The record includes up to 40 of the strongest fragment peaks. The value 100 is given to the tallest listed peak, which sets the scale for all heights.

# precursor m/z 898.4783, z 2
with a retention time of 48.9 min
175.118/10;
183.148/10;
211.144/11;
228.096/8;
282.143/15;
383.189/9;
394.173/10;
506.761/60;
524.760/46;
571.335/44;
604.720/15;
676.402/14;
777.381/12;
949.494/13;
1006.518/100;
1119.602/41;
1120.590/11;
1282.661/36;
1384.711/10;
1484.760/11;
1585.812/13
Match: LPTTTYIGGTDSTLSLR (prob. 99%)
Molecular formula: C78H130N20O28
Matched intensity: 52%
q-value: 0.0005
Ion assignments:
175.118  y1
183.148  a2
211.144  b2
676.402  y6
949.494  y9
1006.518  y10
1119.602  y11
1282.661  y12
1484.760  y14
1585.812  y15

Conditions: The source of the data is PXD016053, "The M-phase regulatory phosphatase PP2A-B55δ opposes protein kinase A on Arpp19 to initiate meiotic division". Source species: Xenopus laevis. The peptides result from digestion with trypsin. Spectrometer: Q Exactive Plus.